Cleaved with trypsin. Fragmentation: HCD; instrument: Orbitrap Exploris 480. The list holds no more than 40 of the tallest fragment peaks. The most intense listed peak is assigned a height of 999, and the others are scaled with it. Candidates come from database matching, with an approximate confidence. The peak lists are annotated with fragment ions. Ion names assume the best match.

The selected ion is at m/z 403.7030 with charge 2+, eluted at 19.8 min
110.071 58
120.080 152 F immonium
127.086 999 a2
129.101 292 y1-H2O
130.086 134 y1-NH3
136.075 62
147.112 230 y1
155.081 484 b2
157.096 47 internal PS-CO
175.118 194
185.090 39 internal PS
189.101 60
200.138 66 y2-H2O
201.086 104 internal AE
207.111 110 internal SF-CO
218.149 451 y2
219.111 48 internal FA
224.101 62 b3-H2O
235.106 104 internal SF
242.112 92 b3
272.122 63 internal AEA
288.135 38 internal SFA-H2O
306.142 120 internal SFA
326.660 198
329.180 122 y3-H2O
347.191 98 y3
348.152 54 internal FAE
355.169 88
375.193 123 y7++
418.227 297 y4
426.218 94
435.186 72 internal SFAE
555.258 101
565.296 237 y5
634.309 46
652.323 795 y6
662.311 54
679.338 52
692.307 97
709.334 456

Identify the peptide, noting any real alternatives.
1. GPSFAEAK 0.99

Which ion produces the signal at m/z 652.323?
It is y6 at m/z 652.323: the last 6 residues (SFAEAK), charge 1+.

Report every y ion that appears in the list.
y1, y2, y3, y4, y5, y6 and y7.

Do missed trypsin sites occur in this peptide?
Count: 0.